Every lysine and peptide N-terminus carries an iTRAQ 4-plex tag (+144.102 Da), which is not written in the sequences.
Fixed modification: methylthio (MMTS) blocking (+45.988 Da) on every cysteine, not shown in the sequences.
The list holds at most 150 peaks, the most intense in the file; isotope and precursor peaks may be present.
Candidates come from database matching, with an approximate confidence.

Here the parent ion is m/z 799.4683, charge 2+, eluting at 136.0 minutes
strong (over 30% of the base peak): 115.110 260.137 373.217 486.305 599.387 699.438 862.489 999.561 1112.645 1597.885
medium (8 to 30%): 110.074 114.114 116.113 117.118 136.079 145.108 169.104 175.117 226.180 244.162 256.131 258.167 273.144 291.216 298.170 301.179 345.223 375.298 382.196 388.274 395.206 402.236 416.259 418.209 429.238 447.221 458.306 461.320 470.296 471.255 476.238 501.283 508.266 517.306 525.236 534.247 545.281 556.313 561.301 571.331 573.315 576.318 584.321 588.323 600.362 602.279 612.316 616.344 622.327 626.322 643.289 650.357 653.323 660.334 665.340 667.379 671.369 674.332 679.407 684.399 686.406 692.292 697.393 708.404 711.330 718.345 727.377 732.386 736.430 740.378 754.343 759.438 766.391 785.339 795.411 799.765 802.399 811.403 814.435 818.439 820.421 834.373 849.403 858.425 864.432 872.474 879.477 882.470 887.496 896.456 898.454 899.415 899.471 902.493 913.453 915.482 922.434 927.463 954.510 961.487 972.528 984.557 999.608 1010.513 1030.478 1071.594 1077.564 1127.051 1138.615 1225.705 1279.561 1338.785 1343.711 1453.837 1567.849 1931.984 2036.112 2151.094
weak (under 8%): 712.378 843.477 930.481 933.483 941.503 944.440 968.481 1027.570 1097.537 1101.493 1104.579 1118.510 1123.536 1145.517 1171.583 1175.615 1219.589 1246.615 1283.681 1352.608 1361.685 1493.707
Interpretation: DLLIHYVALLQR
Posterior probability: 0.99
Modifications: only the fixed ones
Theoretical neutral mass: 1596.9473 Da
Error: -15.8 ppm
Backbone bonds with an ion: 8 of 11
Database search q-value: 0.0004
Residues the ladder does not order: V7-L9, L10-Q11
What each peak is: immonium H = 110.074; reporter = 114.114; reporter = 115.110; reporter = 116.113; reporter = 117.118; immonium Y = 136.079; intact tag = 145.108; y1 = 175.117; b1 = 260.137; a2 = 345.223; b2 = 373.217; y3 = 416.259; a3 = 458.306; b3 = 486.305; b4 = 599.387; y6 = 699.438; b5 = 736.430; y7 = 862.489; y8 = 999.561; y9 = 1112.645

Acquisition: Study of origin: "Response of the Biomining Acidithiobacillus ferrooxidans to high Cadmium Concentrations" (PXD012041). Taxon: Acidithiobacillus ferrooxidans ATCC 53993. Sample conditions: strain: ATCC 53993; material: cells; itraq mix: control (114), adapted to 100 mM CdSO4 (115), 60 min shock in 75 mM CdSO4 (116). Cleaved with trypsin. MS/MS acquired on TripleTOF 5600.